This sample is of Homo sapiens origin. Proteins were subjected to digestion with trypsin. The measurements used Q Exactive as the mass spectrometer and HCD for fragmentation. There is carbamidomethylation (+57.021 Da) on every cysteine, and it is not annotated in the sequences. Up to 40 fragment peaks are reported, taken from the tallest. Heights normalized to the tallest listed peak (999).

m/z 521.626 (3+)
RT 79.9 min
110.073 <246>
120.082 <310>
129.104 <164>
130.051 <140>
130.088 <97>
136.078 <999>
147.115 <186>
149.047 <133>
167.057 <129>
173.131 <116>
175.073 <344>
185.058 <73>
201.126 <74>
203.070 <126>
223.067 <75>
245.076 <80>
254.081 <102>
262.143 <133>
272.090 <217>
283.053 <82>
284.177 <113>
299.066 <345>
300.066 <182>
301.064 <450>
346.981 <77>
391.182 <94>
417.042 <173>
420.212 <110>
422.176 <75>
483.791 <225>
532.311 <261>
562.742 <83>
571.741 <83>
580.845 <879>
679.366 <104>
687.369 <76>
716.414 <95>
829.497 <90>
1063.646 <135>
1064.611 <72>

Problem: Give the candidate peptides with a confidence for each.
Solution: DSSLPPHILEVIDK (99%)

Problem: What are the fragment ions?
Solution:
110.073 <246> imm H
120.082 <310> none
129.104 <164> y1-H2O
130.051 <140> none
130.088 <97> y1-NH3
136.078 <999> none
147.115 <186> y1
149.047 <133> none
167.057 <129> none
173.131 <116> none
175.073 <344> a2
185.058 <73> b2-H2O
201.126 <74> none
203.070 <126> b2
223.067 <75> none
245.076 <80> none
254.081 <102> none
262.143 <133> y2
272.090 <217> b3-H2O
283.053 <82> none
284.177 <113> none
299.066 <345> none
300.066 <182> none
301.064 <450> none
346.981 <77> none
391.182 <94> none
417.042 <173> none
420.212 <110> none
422.176 <75> none
483.791 <225> y8 2+
532.311 <261> none
562.742 <83> none
571.741 <83> none
580.845 <879> y10 2+
679.366 <104> none
687.369 <76> none
716.414 <95> none
829.497 <90> none
1063.646 <135> none
1064.611 <72> none

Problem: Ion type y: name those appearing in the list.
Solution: y1, y2, y8 and y10.